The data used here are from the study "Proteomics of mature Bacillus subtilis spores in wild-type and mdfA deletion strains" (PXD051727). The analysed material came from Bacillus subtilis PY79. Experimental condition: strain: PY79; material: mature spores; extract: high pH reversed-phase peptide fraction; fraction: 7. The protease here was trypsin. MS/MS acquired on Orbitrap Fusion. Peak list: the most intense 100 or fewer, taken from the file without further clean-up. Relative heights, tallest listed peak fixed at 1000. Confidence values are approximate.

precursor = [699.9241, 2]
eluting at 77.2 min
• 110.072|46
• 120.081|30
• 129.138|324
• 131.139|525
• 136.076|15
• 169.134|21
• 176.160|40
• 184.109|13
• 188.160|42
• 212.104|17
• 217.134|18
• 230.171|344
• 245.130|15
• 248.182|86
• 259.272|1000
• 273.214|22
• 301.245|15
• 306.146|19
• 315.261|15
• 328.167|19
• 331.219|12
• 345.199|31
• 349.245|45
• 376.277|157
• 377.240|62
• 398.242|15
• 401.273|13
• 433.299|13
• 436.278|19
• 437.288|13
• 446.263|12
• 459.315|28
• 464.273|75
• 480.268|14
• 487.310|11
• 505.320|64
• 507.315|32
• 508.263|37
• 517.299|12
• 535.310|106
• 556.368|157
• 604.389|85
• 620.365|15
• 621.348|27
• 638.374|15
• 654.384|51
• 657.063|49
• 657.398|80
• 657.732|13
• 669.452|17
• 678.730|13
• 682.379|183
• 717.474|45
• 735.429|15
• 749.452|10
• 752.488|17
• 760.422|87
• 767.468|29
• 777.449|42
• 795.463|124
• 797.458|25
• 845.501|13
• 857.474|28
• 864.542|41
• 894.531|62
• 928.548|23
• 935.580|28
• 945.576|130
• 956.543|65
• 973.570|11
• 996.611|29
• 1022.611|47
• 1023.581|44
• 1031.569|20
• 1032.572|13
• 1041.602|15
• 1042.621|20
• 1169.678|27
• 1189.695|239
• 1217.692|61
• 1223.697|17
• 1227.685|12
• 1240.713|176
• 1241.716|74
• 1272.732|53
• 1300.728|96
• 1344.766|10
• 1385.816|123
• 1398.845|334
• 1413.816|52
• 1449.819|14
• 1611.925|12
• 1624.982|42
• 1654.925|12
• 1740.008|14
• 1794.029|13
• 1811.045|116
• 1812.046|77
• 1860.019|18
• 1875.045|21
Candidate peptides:
1) (tmt)-FSAFIVEK(tmt): almost certain, 99%
Formula: C62[13C]8H109N11[15N]2O16 | Error: +0.9 ppm | Intensity explained: 44% | Backbone bonds with an ion: 7 of 7 | Protein match: Probable acyl-CoA dehydrogenase (fadE, O32176) | Protein's organism: Bacillus subtilis
Peak annotations:
120.081,imm. F
129.138,reporter
131.139,reporter
230.171,intact tag
306.146,SAF internal
349.245,a_1
376.277,y_1
377.240,b_1
436.278,a_2
446.263,b_2-H2O
464.273,b_2
487.310,y_2-H2O
505.320,y_2
507.315,a_3
517.299,b_3-H2O
535.310,b_3
604.389,y_3
654.384,a_4
682.379,b_4
717.474,y_4
767.468,a_5
777.449,b_5-H2O
795.463,b_5
864.542,y_5
894.531,b_6
935.580,y_6
1022.611,y_7
1023.581,b_7
1398.845,prec
Likely interfering peptide: (tmt)-DYLRPVPFM(ox)LPM(ox)K(tmt), 3+, precursor 699.73. Ions: b_2 508.263, y_3 620.365, b_3 621.348, b_6 973.570, b_8 1217.692